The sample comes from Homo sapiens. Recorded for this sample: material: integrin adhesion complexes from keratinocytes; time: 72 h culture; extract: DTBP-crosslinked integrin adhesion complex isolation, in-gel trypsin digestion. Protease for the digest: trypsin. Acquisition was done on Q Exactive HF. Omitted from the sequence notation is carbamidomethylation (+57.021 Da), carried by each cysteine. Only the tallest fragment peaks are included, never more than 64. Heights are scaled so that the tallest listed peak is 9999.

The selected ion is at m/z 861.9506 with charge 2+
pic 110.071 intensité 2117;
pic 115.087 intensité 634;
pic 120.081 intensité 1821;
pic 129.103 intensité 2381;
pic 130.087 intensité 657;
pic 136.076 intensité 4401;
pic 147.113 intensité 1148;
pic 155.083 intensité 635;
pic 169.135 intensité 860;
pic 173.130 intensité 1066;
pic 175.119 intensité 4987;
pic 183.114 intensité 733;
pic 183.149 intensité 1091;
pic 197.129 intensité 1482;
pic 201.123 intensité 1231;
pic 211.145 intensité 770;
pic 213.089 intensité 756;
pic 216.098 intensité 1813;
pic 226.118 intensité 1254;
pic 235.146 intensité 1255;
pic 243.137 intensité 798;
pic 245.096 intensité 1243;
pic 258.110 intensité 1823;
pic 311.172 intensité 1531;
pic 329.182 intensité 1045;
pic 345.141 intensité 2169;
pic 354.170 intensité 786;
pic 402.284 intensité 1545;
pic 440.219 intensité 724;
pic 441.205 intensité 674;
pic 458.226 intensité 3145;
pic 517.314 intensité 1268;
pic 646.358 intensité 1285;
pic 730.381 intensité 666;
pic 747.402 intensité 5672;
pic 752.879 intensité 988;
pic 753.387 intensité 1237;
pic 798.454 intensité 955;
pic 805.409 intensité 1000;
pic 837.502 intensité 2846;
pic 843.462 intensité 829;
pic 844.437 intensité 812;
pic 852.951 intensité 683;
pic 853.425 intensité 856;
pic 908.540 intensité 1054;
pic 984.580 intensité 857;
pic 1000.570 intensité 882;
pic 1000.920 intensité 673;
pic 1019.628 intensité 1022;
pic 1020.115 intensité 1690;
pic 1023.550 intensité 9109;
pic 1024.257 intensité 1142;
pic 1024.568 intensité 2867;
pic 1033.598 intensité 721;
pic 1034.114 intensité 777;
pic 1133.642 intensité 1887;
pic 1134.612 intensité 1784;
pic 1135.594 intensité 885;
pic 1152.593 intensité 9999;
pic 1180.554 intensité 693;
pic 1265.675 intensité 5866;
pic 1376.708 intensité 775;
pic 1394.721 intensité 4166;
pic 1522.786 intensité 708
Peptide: LSQELEYLTEDVKR (99%)
Modified residues: none
Elemental formula: C75H123N19O27
Error: +1.8 ppm
Backbone bonds with an ion: 11 of 13
Protein: Nucleoprotein TPR (TPR, P12270)
Protein positions: 134-147
Organism: Homo sapiens
Neutral mass: 1721.887 Da
Residues the ladder does not order: Y7-L8, V12-K13
Identified fragments: immonium Y = 136.08; a2 = 173.13; y1 = 175.12; b2-H2O = 183.11; b2 = 201.12; internal SQ = 216.10; internal EL = 243.14; internal QE = 258.11; b3-H2O = 311.17; b3 = 329.18; internal SQE = 345.14; y3 = 402.28; b4-H2O = 440.22; b4 = 458.23; y4 = 517.31; y5 = 646.36; y6-NH3 = 730.38; y6 = 747.40; y12-NH3 2+ = 753.39; y13 2+ = 805.41; y7-NH3 = 843.46; precursor-H2O 2+ = 852.95; y8 = 1023.55; y9 = 1152.59; y10 = 1265.68; y11-H2O = 1376.71; y11 = 1394.72; y12 = 1522.79